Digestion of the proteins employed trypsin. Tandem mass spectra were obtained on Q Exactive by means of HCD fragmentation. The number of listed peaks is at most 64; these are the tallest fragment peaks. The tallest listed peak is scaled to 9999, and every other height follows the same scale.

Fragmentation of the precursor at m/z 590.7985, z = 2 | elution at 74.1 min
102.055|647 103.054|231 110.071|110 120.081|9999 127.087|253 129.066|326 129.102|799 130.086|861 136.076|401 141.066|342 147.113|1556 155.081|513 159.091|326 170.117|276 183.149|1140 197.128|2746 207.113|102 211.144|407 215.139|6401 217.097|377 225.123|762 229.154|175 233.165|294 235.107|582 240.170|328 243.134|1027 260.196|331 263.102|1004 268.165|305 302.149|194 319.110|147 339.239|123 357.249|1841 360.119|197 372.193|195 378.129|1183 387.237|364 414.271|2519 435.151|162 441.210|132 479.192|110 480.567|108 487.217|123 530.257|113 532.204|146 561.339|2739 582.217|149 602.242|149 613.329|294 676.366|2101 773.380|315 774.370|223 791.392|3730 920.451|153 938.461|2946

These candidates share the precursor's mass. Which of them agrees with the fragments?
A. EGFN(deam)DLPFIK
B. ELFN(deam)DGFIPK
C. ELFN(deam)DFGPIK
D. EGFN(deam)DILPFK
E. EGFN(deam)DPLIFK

The answer is C. Ion types: b and y; matched: 2 for A, 7 for B, 9 for C, 1 for D and 1 for E.

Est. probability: 99%
Labelled peaks:
imm(F)	120.081
a2	215.139
y7	791.392
y8	938.461
y5	561.339
y4	414.271
y6	676.366
y3	357.249
y1	147.113
int(FN(deam)D)	378.129
int(PI-28)	183.149
b2	243.134
int(FN(deam))	263.102
y1-17	130.086
y1-18	129.102
b2-18	225.123
a1	102.055
int(FN(deam)-28)	235.107
int(GP)	155.081
int(PI)	211.144
y2	260.196
y7-18	773.380
int(GPI)	268.165
int(GP-28)	127.087
y7-17	774.370
b3-18	372.193
int(FGP)	302.149
int(N(deam)DFG)	435.151
y8-18	920.451
b5-18	602.242
b4-18	487.217
y3-18	339.239